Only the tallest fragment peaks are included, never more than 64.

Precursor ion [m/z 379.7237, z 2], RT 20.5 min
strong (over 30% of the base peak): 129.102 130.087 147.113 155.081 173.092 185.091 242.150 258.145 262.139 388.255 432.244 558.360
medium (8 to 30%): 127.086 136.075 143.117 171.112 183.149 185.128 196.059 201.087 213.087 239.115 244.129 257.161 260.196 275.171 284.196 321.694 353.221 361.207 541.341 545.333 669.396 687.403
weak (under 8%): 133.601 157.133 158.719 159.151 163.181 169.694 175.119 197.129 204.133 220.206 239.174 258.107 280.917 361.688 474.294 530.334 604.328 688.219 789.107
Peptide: AEGILQK (0.75); or AEGLIQK (0.20)
Neutral mass: 757.433 Da
Explained peaks (top candidate): 147.11 [y1]; 275.17 [y2]; 388.26 [y3]; 558.36 [y5]; 687.40 [y6]; 201.09 [b2]; 258.11 [b3]; 129.10 [y1-18]; 130.09 [y1-17]; 257.16 [y2-18]; 258.15 [y2-17]; 669.40 [y6-18]; 173.09 [a2]; 143.12 [internal GI-28]; 171.11 [internal GI]; 242.15 [internal LQ]; 284.20 [internal GIL]

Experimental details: Protein digestion was performed with trypsin. Instrument used: Q Exactive HF. Fragmentation used: HCD.